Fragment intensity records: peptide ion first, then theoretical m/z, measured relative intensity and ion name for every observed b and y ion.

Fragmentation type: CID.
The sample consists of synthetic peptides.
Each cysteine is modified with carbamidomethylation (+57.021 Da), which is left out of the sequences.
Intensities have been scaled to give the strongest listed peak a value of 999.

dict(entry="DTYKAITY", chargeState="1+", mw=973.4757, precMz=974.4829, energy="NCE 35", ms2=[(283.129, 4, "y2"), (380.145, 36, "b3"), (396.213, 27, "y3"), (467.250, 1, "y4"), (508.240, 115, "b4"), (579.277, 369, "b5"), (595.345, 76, "y5"), (692.361, 999, "b6"), (758.408, 85, "y6"), (793.409, 559, "b7"), (859.456, 81, "y7")])

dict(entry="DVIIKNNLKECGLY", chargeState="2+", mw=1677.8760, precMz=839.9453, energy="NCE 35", ms2=[(295.165, 23, "y2"), (328.187, 462, "b3"), (352.187, 16, "y3"), (399.229, 1, "b7++"), (441.271, 217, "b4"), (512.217, 124, "y4"), (519.819, 15, "b9++"), (569.366, 39, "b5"), (584.340, 43, "b10++"), (619.814, 313, "y10++"), (641.260, 110, "y5"), (664.356, 98, "b11++"), (676.356, 546, "y11++"), (683.409, 190, "b6"), (692.866, 65, "b12++"), (732.898, 503, "y12++"), (749.408, 272, "b13++"), (769.355, 494, "y6"), (782.432, 452, "y13++"), (797.452, 139, "b7"), (882.439, 210, "y7"), (910.536, 344, "b8"), (996.482, 242, "y8"), (1038.631, 345, "b9"), (1110.525, 999, "y9"), (1167.673, 215, "b10"), (1238.620, 669, "y10"), (1327.704, 41, "b11"), (1351.704, 235, "y11"), (1384.725, 20, "b12"), (1464.788, 34, "y12"), (1497.809, 5, "b13")])

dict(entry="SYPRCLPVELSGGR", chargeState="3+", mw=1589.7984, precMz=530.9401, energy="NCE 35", ms2=[(175.119, 55, "y1"), (188.601, 5, "y4++"), (232.140, 13, "y2"), (245.143, 36, "y5++"), (251.103, 122, "b2"), (289.162, 208, "y3"), (309.664, 19, "y6++"), (348.155, 14, "b3"), (359.198, 30, "y7++"), (376.194, 422, "y4"), (389.189, 115, "b6++"), (407.725, 241, "y8++"), (437.716, 103, "b7++"), (464.267, 138, "y9++"), (487.250, 390, "b8++"), (489.278, 232, "y5"), (504.257, 135, "b4"), (544.282, 38, "y10++"), (551.771, 290, "b9++"), (608.313, 535, "b10++"), (618.321, 371, "y6"), (622.332, 30, "y11++"), (651.829, 343, "b11++"), (664.287, 79, "b5"), (670.859, 999, "y12++"), (680.340, 30, "b12++"), (717.389, 75, "y7"), (752.390, 23, "y13++"), (777.371, 127, "b6"), (814.442, 151, "y8"), (874.424, 3, "b7"), (927.526, 10, "y9"), (973.492, 38, "b8"), (1087.556, 1, "y10"), (1102.535, 22, "b9")])

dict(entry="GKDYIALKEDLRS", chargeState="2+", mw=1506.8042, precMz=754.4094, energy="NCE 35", ms2=[(262.151, 17, "y2"), (301.151, 63, "b3"), (374.203, 9, "y6++"), (375.235, 945, "y3"), (381.213, 2, "b7++"), (430.745, 3, "y7++"), (445.261, 4, "b8++"), (464.214, 72, "b4"), (466.264, 20, "y8++"), (490.262, 97, "y4"), (522.806, 10, "y9++"), (567.295, 3, "b10++"), (577.298, 125, "b5"), (604.338, 135, "y10++"), (619.305, 246, "y5"), (648.335, 115, "b6"), (661.851, 250, "y11++"), (701.888, 416, "b12++"), (725.899, 13, "y12++"), (747.400, 186, "y6"), (761.419, 141, "b7"), (860.484, 352, "y7"), (889.514, 110, "b8"), (931.521, 781, "y8"), (1018.557, 57, "b9"), (1044.605, 226, "y9"), (1133.584, 999, "b10"), (1207.668, 143, "y10"), (1246.668, 25, "b11"), (1322.695, 62, "y11")])

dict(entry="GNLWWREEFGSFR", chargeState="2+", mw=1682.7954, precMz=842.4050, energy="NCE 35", ms2=[(285.156, 59, "b3"), (322.187, 45, "y2"), (407.211, 2, "b6++"), (409.219, 49, "y3"), (436.201, 16, "y7++"), (466.241, 150, "y4"), (471.235, 95, "b4"), (514.251, 44, "y8++"), (536.254, 2, "b8++"), (607.291, 83, "y9++"), (609.788, 10, "b9++"), (613.309, 999, "y5"), (638.299, 8, "b10++"), (657.314, 43, "b5"), (681.815, 12, "b11++"), (700.331, 125, "y10++"), (742.352, 423, "y6"), (755.349, 17, "b12++"), (756.873, 169, "y11++"), (813.415, 221, "b6"), (871.394, 432, "y7"), (942.458, 278, "b7"), (1027.496, 34, "y8"), (1071.501, 839, "b8"), (1213.575, 31, "y9"), (1218.569, 169, "b9"), (1275.591, 115, "b10"), (1362.623, 135, "b11"), (1399.654, 8, "y10"), (1509.691, 200, "b12"), (1512.738, 2, "y11"), (1626.781, 1, "y12")])

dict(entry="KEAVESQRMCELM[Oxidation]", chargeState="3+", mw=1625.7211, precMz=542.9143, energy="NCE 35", ms2=[(166.053, 140, "y1"), (258.145, 4, "b2"), (279.137, 100, "y2"), (279.150, 100, "b5++"), (322.666, 2, "b6++"), (329.182, 3, "b3"), (386.695, 3, "b7++"), (408.180, 30, "y3"), (428.180, 10, "y6++"), (428.250, 10, "b4"), (464.746, 117, "b8++"), (492.209, 13, "y7++"), (530.266, 80, "b9++"), (557.293, 15, "b5"), (568.211, 32, "y4"), (600.246, 11, "y9++"), (610.282, 116, "b10++"), (644.325, 4, "b6"), (649.781, 3, "y10++"), (674.803, 604, "b11++"), (685.299, 27, "y11++"), (699.251, 40, "y5"), (731.345, 999, "b12++"), (749.820, 24, "y12++"), (772.384, 6, "b7"), (855.352, 11, "y6"), (928.485, 1, "b8"), (983.411, 1, "y7"), (1059.525, 1, "b9"), (1070.443, 1, "y8"), (1199.485, 1, "y9"), (1348.598, 1, "b11")])

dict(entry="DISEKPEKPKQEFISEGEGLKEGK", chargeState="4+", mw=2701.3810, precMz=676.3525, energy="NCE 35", ms2=[(204.134, 28, "y2"), (211.131, 13, "y6+++"), (229.118, 49, "b2"), (231.140, 18, "y4++"), (254.145, 15, "y7+++"), (273.152, 5, "y8+++"), (287.148, 4, "b5++"), (287.682, 4, "y5++"), (316.150, 130, "b3"), (316.166, 130, "y9+++"), (316.192, 130, "y6++"), (333.177, 42, "y3"), (342.182, 8, "b9+++"), (345.177, 25, "y10+++"), (380.714, 14, "y7++"), (409.224, 121, "y8++"), (427.566, 62, "b11+++"), (431.894, 25, "y12+++"), (445.193, 44, "b4"), (461.272, 72, "y4"), (464.243, 31, "b8++"), (470.581, 15, "b12+++"), (473.746, 30, "y9++"), (474.909, 28, "y13+++"), (512.769, 58, "b9++"), (517.262, 76, "y10++"), (517.595, 76, "y14+++"), (519.603, 29, "b13+++"), (557.298, 22, "b14+++"), (560.293, 35, "y15+++"), (573.288, 86, "b5"), (573.804, 86, "y11++"), (574.356, 71, "y5"), (576.817, 150, "b10++"), (586.309, 77, "b15+++"), (592.644, 175, "y16+++"), (629.323, 73, "b16+++"), (631.377, 341, "y6"), (635.342, 213, "y17+++"), (640.846, 212, "b11++"), (647.338, 172, "y12++"), (648.330, 796, "b17+++"), (670.341, 37, "b6"), (678.357, 4, "y18+++"), (691.344, 58, "b18+++"), (705.367, 97, "b12++"), (710.351, 47, "b19+++"), (710.707, 321, "y19+++"), (711.859, 148, "y13++"), (753.406, 291, "y20+++"), (760.420, 81, "y7"), (778.901, 141, "b13++"), (790.744, 104, "b21+++"), (796.420, 269, "y21+++"), (799.383, 139, "b7"), (817.441, 243, "y8"), (825.431, 999, "y22+++"), (833.759, 730, "b22+++"), (835.443, 299, "b14++"), (839.936, 88, "y15++"), (863.125, 53, "y23+++"), (878.959, 109, "b15++"), (888.462, 94, "y16++"), (927.478, 88, "b8"), (943.481, 196, "b16++"), (946.484, 97, "y9"), (952.510, 48, "y17++"), (971.991, 97, "b17++"), (1024.531, 1, "b9"), (1033.516, 141, "y10"), (1036.513, 72, "b18++"), (1065.557, 132, "y19++"), (1129.605, 10, "y20++"), (1146.600, 21, "y11"), (1152.626, 4, "b10"), (1185.613, 20, "b21++"), (1194.126, 3, "y21++"), (1293.668, 3, "y12"), (1409.727, 2, "b12"), (1422.711, 1, "y13"), (1556.796, 6, "b13")])

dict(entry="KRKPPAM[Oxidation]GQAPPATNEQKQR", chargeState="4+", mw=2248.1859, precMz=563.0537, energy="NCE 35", ms2=[(175.119, 21, "y1"), (187.115, 1, "y4+++"), (207.153, 4, "b3++"), (216.140, 19, "y3++"), (226.818, 3, "b6+++"), (230.129, 1, "y5+++"), (268.144, 13, "y6+++"), (275.830, 1, "b7+++"), (280.169, 16, "y4++"), (285.203, 15, "b2"), (303.178, 80, "y2"), (304.206, 24, "b5++"), (325.505, 6, "y8+++"), (337.524, 13, "b9+++"), (339.724, 36, "b6++"), (344.690, 21, "y5++"), (361.203, 16, "b10+++"), (390.207, 32, "y10+++"), (393.554, 79, "b11+++"), (401.712, 47, "y6++"), (413.242, 58, "b7++"), (413.298, 58, "b3"), (425.905, 30, "b12+++"), (431.272, 81, "y3"), (441.753, 15, "b8++"), (449.584, 11, "b13+++"), (452.236, 50, "y7++"), (456.572, 10, "y12+++"), (483.266, 47, "b14+++"), (505.782, 119, "b9++"), (510.351, 44, "b4"), (521.280, 22, "b15+++"), (524.591, 25, "y14+++"), (536.281, 99, "y9++"), (541.300, 999, "b10++"), (548.270, 28, "y15+++"), (559.331, 14, "y4"), (584.807, 326, "y10++"), (589.827, 82, "b11++"), (607.404, 14, "b5"), (612.972, 32, "y17+++"), (620.326, 85, "y11++"), (638.353, 23, "b12++"), (655.671, 49, "y18+++"), (673.872, 320, "b13++"), (678.441, 25, "b6"), (684.355, 30, "y12++"), (688.374, 82, "y5"), (692.365, 48, "b19+++"), (707.704, 34, "y19+++"), (712.866, 70, "y13++"), (724.396, 106, "b14++"), (781.417, 75, "b15++"), (786.383, 37, "y14++"), (802.417, 89, "y6"), (821.902, 11, "y15++"), (825.476, 2, "b7"), (845.938, 86, "b16++"), (870.428, 16, "y16++"), (882.498, 2, "b8"), (903.464, 45, "y7"), (909.968, 28, "b17++"), (918.955, 4, "y17++"), (974.501, 32, "y8"), (1010.556, 4, "b9"), (1071.554, 35, "y9"), (1081.594, 15, "b10"), (1168.607, 5, "y10"), (1239.644, 1, "y11")])

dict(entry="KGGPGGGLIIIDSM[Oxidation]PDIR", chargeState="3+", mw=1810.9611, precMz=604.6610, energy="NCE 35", ms2=[(175.119, 21, "y1"), (186.124, 1, "b2"), (199.113, 9, "b5++"), (202.119, 1, "y3++"), (243.145, 8, "b3"), (250.645, 22, "y4++"), (256.135, 2, "b7++"), (288.203, 149, "y2"), (312.677, 5, "b8++"), (324.163, 17, "y5++"), (340.198, 6, "b4"), (367.679, 52, "y6++"), (369.219, 51, "b9++"), (397.219, 11, "b5"), (403.230, 26, "y3"), (425.192, 39, "y7++"), (425.761, 299, "b10++"), (454.241, 17, "b6"), (481.734, 163, "y8++"), (482.303, 322, "b11++"), (500.283, 999, "y4"), (511.262, 12, "b7"), (538.276, 160, "y9++"), (539.816, 181, "b12++"), (583.332, 287, "b13++"), (594.818, 66, "y10++"), (624.346, 86, "b8"), (651.360, 11, "y11++"), (656.850, 672, "b14++"), (679.871, 12, "y12++"), (705.376, 30, "b15++"), (708.382, 13, "y13++"), (734.350, 218, "y6"), (737.430, 272, "b9"), (762.890, 142, "b16++"), (785.419, 14, "y15++"), (819.432, 218, "b17++"), (842.440, 33, "y17++"), (849.377, 443, "y7"), (850.515, 531, "b10"), (962.461, 175, "y8"), (963.599, 149, "b11"), (1075.545, 21, "y9"), (1078.625, 38, "b12"), (1165.658, 5, "b13"), (1188.629, 2, "y10"), (1312.693, 9, "b14"), (1524.773, 1, "b16")])

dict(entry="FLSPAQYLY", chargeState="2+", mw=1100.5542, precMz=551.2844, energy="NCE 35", ms2=[(182.081, 405, "y1"), (261.160, 136, "b2"), (295.165, 150, "y2"), (348.192, 82, "b3"), (458.229, 337, "y3"), (516.282, 68, "b5"), (586.287, 6, "y4"), (644.340, 427, "b6"), (754.377, 140, "y6"), (807.404, 107, "b7"), (841.409, 24, "y7"), (920.488, 999, "b8")])

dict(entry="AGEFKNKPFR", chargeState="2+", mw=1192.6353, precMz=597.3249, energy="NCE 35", ms2=[(175.119, 39, "y1"), (258.108, 151, "b3"), (267.140, 3, "b5++"), (322.187, 32, "y2"), (331.193, 17, "y5++"), (388.208, 18, "b7++"), (395.240, 82, "y6++"), (405.177, 170, "b4"), (419.240, 769, "y3"), (468.774, 659, "y7++"), (533.272, 289, "b5"), (533.296, 289, "y8++"), (547.335, 439, "y4"), (561.806, 188, "y9++"), (647.315, 168, "b6"), (661.378, 999, "y5"), (775.410, 198, "b7"), (789.473, 358, "y6"), (872.462, 13, "b8"), (936.541, 142, "y7"), (1019.531, 112, "b9"), (1065.584, 163, "y8"), (1122.605, 2, "y9")])

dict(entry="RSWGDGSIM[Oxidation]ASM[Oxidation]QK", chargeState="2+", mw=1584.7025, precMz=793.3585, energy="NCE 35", ms2=[(244.140, 30, "b2"), (275.171, 27, "y2"), (373.664, 4, "b7++"), (422.207, 51, "y3"), (430.206, 15, "b8++"), (430.220, 15, "b3"), (464.217, 7, "y8++"), (487.241, 56, "b4"), (509.239, 99, "y4"), (539.243, 25, "b10++"), (550.242, 41, "y10++"), (578.752, 22, "y11++"), (580.276, 114, "y5"), (602.268, 999, "b5"), (656.276, 37, "b12++"), (659.290, 60, "b6"), (715.308, 48, "y13++"), (727.311, 175, "y6"), (746.322, 99, "b7"), (840.395, 55, "y7"), (859.406, 148, "b8"), (927.427, 16, "y8"), (984.449, 513, "y9"), (1006.441, 146, "b9"), (1077.478, 142, "b10"), (1099.476, 29, "y10"), (1156.497, 14, "y11"), (1164.510, 98, "b11"), (1311.546, 47, "b12"), (1342.577, 47, "y12"), (1429.609, 20, "y13"), (1439.604, 33, "b13")])